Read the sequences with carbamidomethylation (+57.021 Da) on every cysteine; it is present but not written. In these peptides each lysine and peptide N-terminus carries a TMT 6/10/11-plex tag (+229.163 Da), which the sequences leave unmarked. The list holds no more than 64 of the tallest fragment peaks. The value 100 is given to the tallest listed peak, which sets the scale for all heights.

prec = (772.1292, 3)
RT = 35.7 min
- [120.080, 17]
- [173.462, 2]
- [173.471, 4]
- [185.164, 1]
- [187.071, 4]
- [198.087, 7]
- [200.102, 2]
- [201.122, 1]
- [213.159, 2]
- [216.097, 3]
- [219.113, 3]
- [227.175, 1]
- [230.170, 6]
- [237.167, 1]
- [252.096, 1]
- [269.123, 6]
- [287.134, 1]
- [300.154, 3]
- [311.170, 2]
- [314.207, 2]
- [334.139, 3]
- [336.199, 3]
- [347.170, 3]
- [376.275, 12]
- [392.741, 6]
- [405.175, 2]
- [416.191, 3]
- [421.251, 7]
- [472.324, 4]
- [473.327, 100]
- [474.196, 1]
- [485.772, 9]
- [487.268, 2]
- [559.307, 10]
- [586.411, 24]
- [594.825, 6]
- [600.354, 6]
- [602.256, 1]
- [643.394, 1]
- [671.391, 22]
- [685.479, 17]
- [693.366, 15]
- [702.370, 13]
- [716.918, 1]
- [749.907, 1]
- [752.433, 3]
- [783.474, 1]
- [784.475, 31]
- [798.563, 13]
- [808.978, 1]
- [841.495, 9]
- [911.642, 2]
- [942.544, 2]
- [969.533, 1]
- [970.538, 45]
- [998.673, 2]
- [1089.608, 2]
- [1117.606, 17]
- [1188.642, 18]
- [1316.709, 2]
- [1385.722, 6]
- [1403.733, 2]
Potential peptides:
- EQLAIGEFAQSLLVIPK	99%
Modified residues: only the fixed ones
Monoisotopic mass: 2313.3714 Da
Precursor mass error: -2.4 ppm
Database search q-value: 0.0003
Protein's organism: Chaetomium thermophilum
Measured neutral mass: 2313.366 Da
Stretches of unproven order: E1-Q2
Fragment matches:
376.275,y1+ +K
473.327,y2+ +P
237.167,y2++
586.411,y3+ +I
685.479,y4+ +V
798.563,y5+ +L
911.642,y6+ +L
998.673,y7+ +S
487.268,b2+ +EQ
600.354,b3+ +L
671.391,b4+ +A
784.475,b5+ +I
841.495,b6+ +G
970.538,b7+ +E
1117.606,b8+ +F
1188.642,b9+ +A
1316.709,b10+ +Q
1403.733,b11+ +S
1385.722,b11-H2O+
643.394,a4+
942.544,a7+
1089.608,a8+
185.164,int. LV-CO
187.071,int. GE
198.087,int. QS-H2O
200.102,int. AQ
201.122,int. SL
213.159,int. LV
216.097,int. QS
219.113,int. FA
227.175,int. LL
269.123,int. AQS-H2O
287.134,int. AQS
300.154,int. IGE
314.207,int. SLL
334.139,int. GEF
347.170,int. FAQ
405.175,int. GEFA
120.080,immonium F
230.170,tag ion

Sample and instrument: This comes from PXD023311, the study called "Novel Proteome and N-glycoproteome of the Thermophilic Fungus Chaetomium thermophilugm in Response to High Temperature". The sample under study is from Thermochaetoides thermophila. Recorded for this sample: strain: CGMCC 3.17990; material: mycelium; medium: CCM medium; time: 3 days growth; temperature: 30, 50 and 55 °C mixed in one TMT set; fraction: 18. Digestion of the proteins employed trypsin. Acquisition details: instrument Q Exactive Plus, fragmentation HCD.